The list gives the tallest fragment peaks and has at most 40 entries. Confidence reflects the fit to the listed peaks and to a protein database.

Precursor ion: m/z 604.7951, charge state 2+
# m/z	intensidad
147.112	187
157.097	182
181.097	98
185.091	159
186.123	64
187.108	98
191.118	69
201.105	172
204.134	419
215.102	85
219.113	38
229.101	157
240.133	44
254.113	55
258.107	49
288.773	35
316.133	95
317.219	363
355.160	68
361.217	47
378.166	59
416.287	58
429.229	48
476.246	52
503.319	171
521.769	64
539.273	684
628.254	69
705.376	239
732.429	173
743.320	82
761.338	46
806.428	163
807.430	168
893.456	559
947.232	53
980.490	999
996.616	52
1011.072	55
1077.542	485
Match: MPSSTSDSVLGK 0.99
Monoisotopic mass: 1207.5755 Da
Precursor error: +0.2 ppm
Matched intensity: 80%
Backbone bonds with an ion: 10 of 11
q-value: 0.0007
Order not shown by the fragments: S6-D7
Peaks accounted for:
- 147.112: y1
- 157.097: PS-CO internal
- 185.091: PS internal
- 186.123: y2-H2O
- 187.108: y2-NH3
- 201.105: a2
- 204.134: y2
- 229.101: b2
- 316.133: b3
- 317.219: y3
- 416.287: y4
- 503.319: y5
- 539.273: y11^2
- 705.376: y7
- 806.428: y8
- 807.430: y8 M+1
- 893.456: y9
- 980.490: y10
- 1077.542: y11

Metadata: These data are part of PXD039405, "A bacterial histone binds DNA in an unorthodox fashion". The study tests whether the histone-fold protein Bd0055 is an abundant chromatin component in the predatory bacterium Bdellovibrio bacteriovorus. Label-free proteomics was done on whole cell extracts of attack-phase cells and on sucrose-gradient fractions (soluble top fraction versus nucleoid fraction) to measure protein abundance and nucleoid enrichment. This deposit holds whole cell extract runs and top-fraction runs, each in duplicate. Conditions of this sample: organism: Bdellovibrio bacteriovorus; material: cells; extract: whole cell extract; method: Q Exactive, HCD, 120 min gradient. Enzyme used for proteolysis: trypsin. Fragmentation was done with HCD.